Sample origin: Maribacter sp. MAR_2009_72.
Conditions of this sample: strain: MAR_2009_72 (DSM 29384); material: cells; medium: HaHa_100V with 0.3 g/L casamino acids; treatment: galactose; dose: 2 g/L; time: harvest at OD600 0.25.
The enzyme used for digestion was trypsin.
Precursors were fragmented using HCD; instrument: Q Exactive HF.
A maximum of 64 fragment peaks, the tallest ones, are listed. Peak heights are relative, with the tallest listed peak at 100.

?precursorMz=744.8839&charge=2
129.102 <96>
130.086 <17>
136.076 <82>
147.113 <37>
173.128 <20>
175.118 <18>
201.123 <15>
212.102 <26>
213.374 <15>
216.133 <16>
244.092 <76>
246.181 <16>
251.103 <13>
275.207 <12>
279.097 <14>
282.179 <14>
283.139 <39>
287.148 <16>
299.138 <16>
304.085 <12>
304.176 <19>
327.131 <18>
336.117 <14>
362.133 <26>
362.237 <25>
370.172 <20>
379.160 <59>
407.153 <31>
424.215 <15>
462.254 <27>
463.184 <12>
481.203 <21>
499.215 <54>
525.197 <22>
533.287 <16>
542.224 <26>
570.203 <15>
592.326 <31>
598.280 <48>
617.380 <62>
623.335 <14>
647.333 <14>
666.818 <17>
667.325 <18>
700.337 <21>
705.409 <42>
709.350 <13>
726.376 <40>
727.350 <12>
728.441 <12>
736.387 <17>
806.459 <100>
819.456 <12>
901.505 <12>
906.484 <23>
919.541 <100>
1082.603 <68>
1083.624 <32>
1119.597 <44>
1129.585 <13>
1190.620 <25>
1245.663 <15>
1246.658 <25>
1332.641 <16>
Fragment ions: 129.102 is y1-H2O; 130.086 is y1-NH3; 136.076 is imm. Y; 147.113 is y1; 244.092 is b3; 275.207 is y2; 336.117 is GDY internal; 362.237 is y3; 379.160 is a4; 407.153 is b4; 533.287 is y9-NH3++; 592.326 is y5; 623.335 is y10++; 705.409 is y6; 806.459 is y7; 919.541 is y8; 1082.603 is y9; 1245.663 is y10
Ranked matches:
1. AGDYYLTITESKK 99%
Formula: C67H105N15O23 | Precursor error: +1.7 ppm | Observed mass: 1487.753 Da | Residues whose order the peaks leave open: A1-D3, T9-E10